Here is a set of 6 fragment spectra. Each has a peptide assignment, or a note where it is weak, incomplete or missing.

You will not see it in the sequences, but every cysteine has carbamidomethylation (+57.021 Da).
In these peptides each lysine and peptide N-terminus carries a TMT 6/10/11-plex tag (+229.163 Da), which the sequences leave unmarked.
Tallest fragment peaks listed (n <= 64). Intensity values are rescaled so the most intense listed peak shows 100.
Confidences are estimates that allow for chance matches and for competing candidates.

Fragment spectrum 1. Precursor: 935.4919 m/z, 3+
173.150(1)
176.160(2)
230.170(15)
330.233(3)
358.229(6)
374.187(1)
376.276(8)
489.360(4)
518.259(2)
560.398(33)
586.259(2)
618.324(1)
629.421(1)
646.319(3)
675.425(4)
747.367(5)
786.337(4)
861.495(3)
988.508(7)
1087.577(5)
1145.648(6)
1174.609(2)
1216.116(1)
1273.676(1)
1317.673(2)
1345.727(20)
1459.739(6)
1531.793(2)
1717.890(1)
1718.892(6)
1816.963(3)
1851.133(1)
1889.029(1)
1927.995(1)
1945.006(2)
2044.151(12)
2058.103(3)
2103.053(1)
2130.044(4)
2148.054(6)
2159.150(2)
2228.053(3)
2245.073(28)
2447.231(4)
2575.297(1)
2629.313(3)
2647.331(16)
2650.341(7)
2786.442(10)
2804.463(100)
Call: QCQTLQVSVADAEQRGENALK isolated at M+1
Match confidence: fairly high, 90%
Bond coverage: 13 of 20
Ion assignments:
173.150(1) unassigned
176.160(2) unassigned
230.170(15) cleaved tag
330.233(3) a1
358.229(6) b1
374.187(1) unassigned
376.276(8) y1
489.360(4) y2
518.259(2) b2
560.398(33) y3
586.259(2) unassigned
618.324(1) a3
629.421(1) unassigned
646.319(3) b3
675.425(4) unassigned
747.367(5) b4
786.337(4) unassigned
861.495(3) unassigned
988.508(7) b6
1087.577(5) b7
1145.648(6) unassigned
1174.609(2) b8
1216.116(1) unassigned
1273.676(1) b9
1317.673(2) unassigned
1345.727(20) unassigned
1459.739(6) b11
1531.793(2) unassigned
1717.890(1) unassigned
1718.892(6) unassigned
1816.963(3) unassigned
1851.133(1) unassigned
1889.029(1) unassigned
1927.995(1) unassigned
1945.006(2) unassigned
2044.151(12) unassigned
2058.103(3) unassigned
2103.053(1) unassigned
2130.044(4) b17
2148.054(6) unassigned
2159.150(2) unassigned
2228.053(3) unassigned
2245.073(28) unassigned
2447.231(4) unassigned
2575.297(1) unassigned
2629.313(3) unassigned
2647.331(16) unassigned
2650.341(7) unassigned
2786.442(10) unassigned
2804.463(100) unassigned

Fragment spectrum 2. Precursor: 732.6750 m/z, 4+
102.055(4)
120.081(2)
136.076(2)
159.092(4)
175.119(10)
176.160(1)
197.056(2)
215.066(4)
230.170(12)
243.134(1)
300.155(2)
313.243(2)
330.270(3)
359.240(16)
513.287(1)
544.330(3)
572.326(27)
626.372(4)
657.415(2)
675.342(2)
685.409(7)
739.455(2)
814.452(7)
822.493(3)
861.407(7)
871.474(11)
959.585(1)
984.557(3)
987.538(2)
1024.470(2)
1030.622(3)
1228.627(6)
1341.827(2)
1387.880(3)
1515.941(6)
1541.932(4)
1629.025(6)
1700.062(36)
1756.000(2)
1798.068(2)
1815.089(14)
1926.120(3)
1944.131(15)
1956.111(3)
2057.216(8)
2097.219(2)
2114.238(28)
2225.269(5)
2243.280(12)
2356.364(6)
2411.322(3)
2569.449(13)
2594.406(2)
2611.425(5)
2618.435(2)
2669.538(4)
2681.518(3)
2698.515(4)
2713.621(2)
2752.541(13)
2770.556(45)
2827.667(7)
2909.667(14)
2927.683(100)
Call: unassigned

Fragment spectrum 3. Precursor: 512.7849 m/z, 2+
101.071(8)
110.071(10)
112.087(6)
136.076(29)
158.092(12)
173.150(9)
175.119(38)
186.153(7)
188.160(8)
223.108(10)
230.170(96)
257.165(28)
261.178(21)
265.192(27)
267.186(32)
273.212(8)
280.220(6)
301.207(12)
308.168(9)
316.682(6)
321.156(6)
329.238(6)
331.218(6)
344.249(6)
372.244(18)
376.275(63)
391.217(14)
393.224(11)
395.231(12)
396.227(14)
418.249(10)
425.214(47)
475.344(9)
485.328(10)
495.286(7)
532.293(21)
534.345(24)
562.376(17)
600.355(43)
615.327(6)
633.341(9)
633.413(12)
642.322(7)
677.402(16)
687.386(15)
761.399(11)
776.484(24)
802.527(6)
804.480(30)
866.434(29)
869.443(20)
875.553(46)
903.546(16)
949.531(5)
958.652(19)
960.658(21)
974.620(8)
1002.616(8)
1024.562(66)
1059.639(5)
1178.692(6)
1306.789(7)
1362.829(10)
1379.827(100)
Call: AAIDSYR
Match confidence: medium, 70%
Not ruled out: none of these (very low, 30%)
Ion assignments:
101.071(8) unassigned
110.071(10) unassigned
112.087(6) R-17 immonium
136.076(29) Y immonium
158.092(12) y1-17
173.150(9) unassigned
175.119(38) y1
186.153(7) unassigned
188.160(8) unassigned
223.108(10) unassigned
230.170(96) cleaved tag
257.165(28) unassigned
261.178(21) unassigned
265.192(27) unassigned
267.186(32) unassigned
273.212(8) a1
280.220(6) unassigned
301.207(12) b1
308.168(9) unassigned
316.682(6) unassigned
321.156(6) y2-17
329.238(6) unassigned
331.218(6) unassigned
344.249(6) a2
372.244(18) b2
376.275(63) unassigned
391.217(14) unassigned
393.224(11) unassigned
395.231(12) unassigned
396.227(14) unassigned
418.249(10) unassigned
425.214(47) y3
475.344(9) unassigned
485.328(10) b3
495.286(7) unassigned
532.293(21) unassigned
534.345(24) unassigned
562.376(17) unassigned
600.355(43) b4
615.327(6) unassigned
633.341(9) unassigned
633.413(12) unassigned
642.322(7) unassigned
677.402(16) unassigned
687.386(15) b5
761.399(11) unassigned
776.484(24) unassigned
802.527(6) unassigned
804.480(30) unassigned
866.434(29) unassigned
869.443(20) unassigned
875.553(46) unassigned
903.546(16) unassigned
949.531(5) unassigned
958.652(19) unassigned
960.658(21) unassigned
974.620(8) unassigned
1002.616(8) unassigned
1024.562(66) precursor
1059.639(5) unassigned
1178.692(6) unassigned
1306.789(7) unassigned
1362.829(10) unassigned
1379.827(100) unassigned

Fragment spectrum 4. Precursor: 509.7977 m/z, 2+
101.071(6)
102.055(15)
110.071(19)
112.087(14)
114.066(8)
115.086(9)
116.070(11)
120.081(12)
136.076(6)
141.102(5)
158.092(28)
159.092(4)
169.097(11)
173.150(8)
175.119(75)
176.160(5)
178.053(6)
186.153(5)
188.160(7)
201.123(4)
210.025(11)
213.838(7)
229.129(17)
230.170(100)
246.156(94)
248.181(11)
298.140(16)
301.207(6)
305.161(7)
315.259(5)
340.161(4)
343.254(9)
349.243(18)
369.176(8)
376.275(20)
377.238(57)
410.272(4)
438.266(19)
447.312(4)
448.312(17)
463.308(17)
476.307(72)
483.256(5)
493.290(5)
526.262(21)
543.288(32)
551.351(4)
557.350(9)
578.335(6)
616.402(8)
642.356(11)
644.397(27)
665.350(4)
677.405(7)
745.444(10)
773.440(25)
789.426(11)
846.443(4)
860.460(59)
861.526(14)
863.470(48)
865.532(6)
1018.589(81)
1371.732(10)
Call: FVPAEAR
Match confidence: low, 55%
Not ruled out: none of these (low, 45%)
Ion assignments:
101.071(6) unassigned
102.055(15) E immonium
110.071(19) unassigned
112.087(14) R-17 immonium
114.066(8) unassigned
115.086(9) unassigned
116.070(11) unassigned
120.081(12) F immonium
136.076(6) unassigned
141.102(5) int PA-28
158.092(28) y1-17
159.092(4) unassigned
169.097(11) int PA
173.150(8) unassigned
175.119(75) y1
176.160(5) unassigned
178.053(6) unassigned
186.153(5) unassigned
188.160(7) unassigned
201.123(4) unassigned
210.025(11) unassigned
213.838(7) unassigned
229.129(17) y2-17
230.170(100) cleaved tag
246.156(94) y2
248.181(11) unassigned
298.140(16) int PAE
301.207(6) unassigned
305.161(7) unassigned
315.259(5) unassigned
340.161(4) unassigned
343.254(9) unassigned
349.243(18) a1
369.176(8) int PAEA
376.275(20) unassigned
377.238(57) b1
410.272(4) unassigned
438.266(19) unassigned
447.312(4) unassigned
448.312(17) a2
463.308(17) unassigned
476.307(72) b2
483.256(5) unassigned
493.290(5) unassigned
526.262(21) y5-17
543.288(32) y5
551.351(4) unassigned
557.350(9) unassigned
578.335(6) unassigned
616.402(8) a4
642.356(11) y6
644.397(27) b4
665.350(4) unassigned
677.405(7) unassigned
745.444(10) a5
773.440(25) b5
789.426(11) unassigned
846.443(4) unassigned
860.460(59) unassigned
861.526(14) unassigned
863.470(48) unassigned
865.532(6) unassigned
1018.589(81) precursor
1371.732(10) unassigned

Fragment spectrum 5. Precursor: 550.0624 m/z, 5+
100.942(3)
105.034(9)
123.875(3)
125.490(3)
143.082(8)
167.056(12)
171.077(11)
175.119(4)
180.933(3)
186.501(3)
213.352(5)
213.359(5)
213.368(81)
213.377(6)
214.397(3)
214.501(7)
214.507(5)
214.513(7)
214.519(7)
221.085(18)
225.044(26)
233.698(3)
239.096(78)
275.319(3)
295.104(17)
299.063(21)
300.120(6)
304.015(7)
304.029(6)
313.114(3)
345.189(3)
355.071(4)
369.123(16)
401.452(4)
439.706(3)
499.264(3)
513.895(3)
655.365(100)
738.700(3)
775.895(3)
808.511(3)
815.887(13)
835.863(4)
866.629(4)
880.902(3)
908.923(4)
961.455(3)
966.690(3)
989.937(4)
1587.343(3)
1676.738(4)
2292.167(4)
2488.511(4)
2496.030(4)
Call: no reliable match

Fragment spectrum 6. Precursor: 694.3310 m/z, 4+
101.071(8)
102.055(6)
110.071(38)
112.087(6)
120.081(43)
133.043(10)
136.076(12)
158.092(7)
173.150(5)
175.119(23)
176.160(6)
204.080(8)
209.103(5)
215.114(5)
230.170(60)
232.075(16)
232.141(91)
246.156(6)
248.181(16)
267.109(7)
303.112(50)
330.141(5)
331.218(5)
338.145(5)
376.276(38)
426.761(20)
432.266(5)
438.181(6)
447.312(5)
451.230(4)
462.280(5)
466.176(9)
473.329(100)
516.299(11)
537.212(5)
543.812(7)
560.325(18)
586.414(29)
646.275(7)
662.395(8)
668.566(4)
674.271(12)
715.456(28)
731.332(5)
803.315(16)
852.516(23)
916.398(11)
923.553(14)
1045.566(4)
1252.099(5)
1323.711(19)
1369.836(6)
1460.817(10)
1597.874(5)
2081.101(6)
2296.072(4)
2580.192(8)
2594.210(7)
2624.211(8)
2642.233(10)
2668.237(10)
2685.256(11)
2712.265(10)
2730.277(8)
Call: unknown

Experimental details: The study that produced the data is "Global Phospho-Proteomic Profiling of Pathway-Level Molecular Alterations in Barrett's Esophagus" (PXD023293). organism=Homo sapiens. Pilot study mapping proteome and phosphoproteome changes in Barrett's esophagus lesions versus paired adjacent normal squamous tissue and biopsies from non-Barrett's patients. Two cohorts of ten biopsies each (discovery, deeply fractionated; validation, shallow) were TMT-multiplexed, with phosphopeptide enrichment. Protease: trypsin. Acquisition instrument: Q Exactive HF-X. Charge deconvolution was applied to those fragments whose charge was readable.